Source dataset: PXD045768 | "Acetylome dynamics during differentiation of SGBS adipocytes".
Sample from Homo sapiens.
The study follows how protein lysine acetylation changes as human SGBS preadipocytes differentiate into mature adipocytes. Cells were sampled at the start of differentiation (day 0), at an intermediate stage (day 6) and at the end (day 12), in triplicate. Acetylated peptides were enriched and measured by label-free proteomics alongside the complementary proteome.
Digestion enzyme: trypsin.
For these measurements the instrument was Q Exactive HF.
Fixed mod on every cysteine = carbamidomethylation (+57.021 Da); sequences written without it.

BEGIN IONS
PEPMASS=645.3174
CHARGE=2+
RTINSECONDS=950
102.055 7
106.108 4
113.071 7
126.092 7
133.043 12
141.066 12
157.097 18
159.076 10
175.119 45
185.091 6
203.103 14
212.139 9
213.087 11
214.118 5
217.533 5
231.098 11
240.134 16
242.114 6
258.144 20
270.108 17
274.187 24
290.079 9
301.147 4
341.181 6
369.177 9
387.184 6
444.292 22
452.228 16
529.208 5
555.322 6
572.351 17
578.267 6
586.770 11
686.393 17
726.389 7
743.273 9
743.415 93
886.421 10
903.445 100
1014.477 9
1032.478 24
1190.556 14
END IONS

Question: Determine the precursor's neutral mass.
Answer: Result 1288.620 Da; calc: (m/z − 1.00728) × 2.

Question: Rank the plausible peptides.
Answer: VGTECGNQK[Acetyl]VR (confident, 99%)

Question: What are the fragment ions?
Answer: y1 +R at 175.119, y2 +V at 274.187, y3 +K[Acetyl] at 444.292, y4 +Q at 572.351, y5 +N at 686.393, y6 +G at 743.415, y7 +C at 903.445, y7^2+ at 452.228, y8 +E at 1032.478, y10 +GT at 1190.556, b2 +VG at 157.097, b3 +T at 258.144, b4 +E at 387.184, y4-NH3 at 555.322, y6-NH3 at 726.389, y7-NH3 at 886.421, y8-H2O at 1014.477, y10-H2O^2+ at 586.770, b3-H2O at 240.134, b4-H2O at 369.177, b5-H2O at 529.208, internal-GT-H2O at 141.066, internal-GT at 159.076, internal-TE-CO at 203.103, internal-TE-H2O at 213.087, internal-TE at 231.098, internal-EC at 290.079, immonium E at 102.055, immonium K(ac)-NH3 at 126.092, immonium C(cam) at 133.043

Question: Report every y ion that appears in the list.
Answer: y1, y2, y3, y4, y5, y6, y7, y8 and y10.

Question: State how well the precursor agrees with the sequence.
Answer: Expected m/z 645.3170; deviation +0.7 ppm.